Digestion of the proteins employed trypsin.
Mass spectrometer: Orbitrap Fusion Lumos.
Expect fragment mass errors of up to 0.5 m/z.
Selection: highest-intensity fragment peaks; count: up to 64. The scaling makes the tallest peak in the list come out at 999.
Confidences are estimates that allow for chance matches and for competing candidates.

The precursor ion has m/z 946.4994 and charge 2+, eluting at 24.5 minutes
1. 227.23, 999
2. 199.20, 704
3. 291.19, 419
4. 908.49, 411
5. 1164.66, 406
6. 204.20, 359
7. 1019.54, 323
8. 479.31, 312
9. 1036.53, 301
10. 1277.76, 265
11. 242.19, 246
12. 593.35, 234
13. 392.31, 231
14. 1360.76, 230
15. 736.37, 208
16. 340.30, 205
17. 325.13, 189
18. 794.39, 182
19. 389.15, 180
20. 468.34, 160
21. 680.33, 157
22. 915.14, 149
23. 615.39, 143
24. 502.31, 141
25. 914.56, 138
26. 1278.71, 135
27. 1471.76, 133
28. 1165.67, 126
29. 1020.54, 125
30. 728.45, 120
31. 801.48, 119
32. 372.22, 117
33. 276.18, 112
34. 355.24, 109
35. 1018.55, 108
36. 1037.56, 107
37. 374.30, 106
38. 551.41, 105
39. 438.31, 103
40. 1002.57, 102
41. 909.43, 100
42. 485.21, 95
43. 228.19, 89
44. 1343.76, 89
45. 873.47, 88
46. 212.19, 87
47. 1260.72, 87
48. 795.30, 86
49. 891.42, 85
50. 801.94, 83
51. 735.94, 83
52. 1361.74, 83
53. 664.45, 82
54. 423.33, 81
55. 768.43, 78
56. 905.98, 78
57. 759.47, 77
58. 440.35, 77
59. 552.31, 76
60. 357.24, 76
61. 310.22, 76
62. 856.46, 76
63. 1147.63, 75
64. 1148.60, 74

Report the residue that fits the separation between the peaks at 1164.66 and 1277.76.
The spacing of 113.10 matches leucine or isoleucine (L/I), whose residue mass is 113.08.

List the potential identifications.
LLIQM(+15.99)LKQNNSNSTSGK [confident]

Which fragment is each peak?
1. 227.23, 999 [b2]
2. 199.20, 704 [a2]
3. 291.19, 419 [y3]
4. 908.49, 411 [y9]
5. 1164.66, 406 [y11]
6. 204.20, 359 [y2]
7. 1019.54, 323 [y10-NH3]
8. 479.31, 312 [y5]
9. 1036.53, 301 [y10]
10. 1277.76, 265 [y12]
11. 242.19, 246 [unknown]
12. 593.35, 234 [y6]
13. 392.31, 231 [y4]
14. 1360.76, 230 [unknown]
15. 736.37, 208 [unknown]
16. 340.30, 205 [b3]
17. 325.13, 189 [unknown]
18. 794.39, 182 [y8]
19. 389.15, 180 [unknown]
20. 468.34, 160 [b4]
21. 680.33, 157 [y7]
22. 915.14, 149 [unknown]
23. 615.39, 143 [b5]
24. 502.31, 141 [unknown]
25. 914.56, 138 [unknown]
26. 1278.71, 135 [y12 iso1]
27. 1471.76, 133 [unknown]
28. 1165.67, 126 [y11 iso1]
29. 1020.54, 125 [y10-NH3 iso1]
30. 728.45, 120 [b6]
31. 801.48, 119 [b14^2]
32. 372.22, 117 [unknown]
33. 276.18, 112 [unknown]
34. 355.24, 109 [unknown]
35. 1018.55, 108 [y10-H2O]
36. 1037.56, 107 [y10 iso1]
37. 374.30, 106 [y4-H2O]
38. 551.41, 105 [unknown]
39. 438.31, 103 [unknown]
40. 1002.57, 102 [unknown]
41. 909.43, 100 [y9 iso1]
42. 485.21, 95 [unknown]
43. 228.19, 89 [unknown]
44. 1343.76, 89 [unknown]
45. 873.47, 88 [b16^2]
46. 212.19, 87 [unknown]
47. 1260.72, 87 [y12-NH3]
48. 795.30, 86 [y8 iso1]
49. 891.42, 85 [y9-NH3]
50. 801.94, 83 [unknown]
51. 735.94, 83 [unknown]
52. 1361.74, 83 [unknown]
53. 664.45, 82 [unknown]
54. 423.33, 81 [unknown]
55. 768.43, 78 [unknown]
56. 905.98, 78 [unknown]
57. 759.47, 77 [unknown]
58. 440.35, 77 [a4]
59. 552.31, 76 [unknown]
60. 357.24, 76 [unknown]
61. 310.22, 76 [unknown]
62. 856.46, 76 [b7]
63. 1147.63, 75 [y11-NH3]
64. 1148.60, 74 [unknown]

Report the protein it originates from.
Small ribosomal subunit protein uS2c (rps2-1, O47027), residues 483 to 499; the same sequence is also encoded elsewhere (other genes: 1).

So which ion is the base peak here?
Ion b2 is the peak at m/z 227.23: the first 2 residues (LL), charge 1+.